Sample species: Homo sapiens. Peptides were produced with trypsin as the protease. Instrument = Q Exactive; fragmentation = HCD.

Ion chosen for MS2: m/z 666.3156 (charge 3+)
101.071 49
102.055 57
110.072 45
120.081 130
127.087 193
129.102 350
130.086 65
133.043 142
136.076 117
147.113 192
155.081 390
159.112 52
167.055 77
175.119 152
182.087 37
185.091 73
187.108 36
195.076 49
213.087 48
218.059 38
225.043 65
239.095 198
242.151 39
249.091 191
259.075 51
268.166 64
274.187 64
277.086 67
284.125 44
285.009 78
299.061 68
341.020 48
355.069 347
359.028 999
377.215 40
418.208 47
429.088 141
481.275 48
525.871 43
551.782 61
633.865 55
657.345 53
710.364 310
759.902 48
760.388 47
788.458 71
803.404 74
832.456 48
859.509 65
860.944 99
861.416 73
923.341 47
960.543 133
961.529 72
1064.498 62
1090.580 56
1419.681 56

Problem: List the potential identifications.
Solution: {"M[+15.9949]EDSVGC[+57.0215]LETAEEVKRK": "99%"}

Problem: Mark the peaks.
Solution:
102.055: imm(E)
129.102: y1-H2O
130.086: y1-NH3
133.043: imm(C(cam))
147.113: y1
213.087: b2-CH4SO
249.091: a2
259.075: b2-H2O
277.086: b2
710.364: y12^2+
759.902: y13^2+
788.458: y6
803.404: y14^2+
859.509: y7
860.944: y15^2+
960.543: y8

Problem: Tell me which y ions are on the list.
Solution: y1, y6, y7, y8, y12, y13, y14 and y15.

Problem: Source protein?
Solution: Myosin-9 (MYH9, P35579), residues 1373 to 1389.

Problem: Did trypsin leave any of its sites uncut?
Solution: Yes; the enzyme missed 2, after K15 and R16.

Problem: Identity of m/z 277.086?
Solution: m/z: 277.086 | Ion: b2 | Description: the first 2 residues (ME), charge 1+